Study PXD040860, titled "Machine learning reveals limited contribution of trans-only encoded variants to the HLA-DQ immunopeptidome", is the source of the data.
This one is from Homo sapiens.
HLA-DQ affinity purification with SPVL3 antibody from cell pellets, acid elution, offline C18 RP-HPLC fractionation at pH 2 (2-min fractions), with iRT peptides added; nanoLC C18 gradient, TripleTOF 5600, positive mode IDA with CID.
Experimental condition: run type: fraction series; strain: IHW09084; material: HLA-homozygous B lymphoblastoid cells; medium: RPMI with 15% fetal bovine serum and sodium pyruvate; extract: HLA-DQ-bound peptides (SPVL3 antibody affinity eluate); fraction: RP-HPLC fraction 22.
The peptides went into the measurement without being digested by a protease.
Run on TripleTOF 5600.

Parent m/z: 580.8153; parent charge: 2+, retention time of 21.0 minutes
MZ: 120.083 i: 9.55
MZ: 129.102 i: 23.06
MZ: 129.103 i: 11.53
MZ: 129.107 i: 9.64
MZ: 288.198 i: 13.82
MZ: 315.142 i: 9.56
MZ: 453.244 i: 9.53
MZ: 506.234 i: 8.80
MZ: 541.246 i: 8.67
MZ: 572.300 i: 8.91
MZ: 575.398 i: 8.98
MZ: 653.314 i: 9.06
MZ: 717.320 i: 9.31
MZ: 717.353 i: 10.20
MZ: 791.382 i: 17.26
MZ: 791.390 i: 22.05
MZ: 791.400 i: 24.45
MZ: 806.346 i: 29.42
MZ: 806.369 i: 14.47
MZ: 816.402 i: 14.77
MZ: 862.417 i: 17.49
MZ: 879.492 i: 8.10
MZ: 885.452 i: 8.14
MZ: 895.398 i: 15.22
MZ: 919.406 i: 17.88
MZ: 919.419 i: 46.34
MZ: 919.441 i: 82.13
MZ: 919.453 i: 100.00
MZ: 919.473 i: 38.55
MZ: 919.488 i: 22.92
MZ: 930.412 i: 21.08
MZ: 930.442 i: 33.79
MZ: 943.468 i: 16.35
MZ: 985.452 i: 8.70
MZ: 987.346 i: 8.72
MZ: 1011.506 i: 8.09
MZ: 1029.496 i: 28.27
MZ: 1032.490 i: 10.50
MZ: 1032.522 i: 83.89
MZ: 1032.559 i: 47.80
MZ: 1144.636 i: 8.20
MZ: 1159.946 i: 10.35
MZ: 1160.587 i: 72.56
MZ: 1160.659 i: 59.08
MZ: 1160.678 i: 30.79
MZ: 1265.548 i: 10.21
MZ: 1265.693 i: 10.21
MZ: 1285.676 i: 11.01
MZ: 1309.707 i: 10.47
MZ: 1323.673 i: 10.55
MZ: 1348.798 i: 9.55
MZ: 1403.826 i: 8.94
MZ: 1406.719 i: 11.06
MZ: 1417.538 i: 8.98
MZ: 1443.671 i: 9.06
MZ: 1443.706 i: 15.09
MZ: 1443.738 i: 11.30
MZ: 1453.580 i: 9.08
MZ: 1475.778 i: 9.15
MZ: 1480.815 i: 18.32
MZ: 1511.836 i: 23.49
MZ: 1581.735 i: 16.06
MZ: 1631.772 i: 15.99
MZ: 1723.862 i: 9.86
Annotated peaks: y2 +RL = 288.198, y4 +CD = 506.234, y6 +WV = 791.390, y7 +A = 862.417, y8 +G = 919.441, y9 +L = 1032.522, b9-H2O = 1011.506, precursor-NH3++ = 572.300
Possible peptides:
#1 KLGAWVCDRL - very high, 99%
Modifications: none
Calculated mass: 1159.6172 Da
Precursor mass error: -1.0 ppm
Intensity explained: 19%
Cleavages seen: 6 of 9
Neutral mass: 1159.616 Da
Order not fixed by the main ion series: W5-V6, C7-D8, R9-L10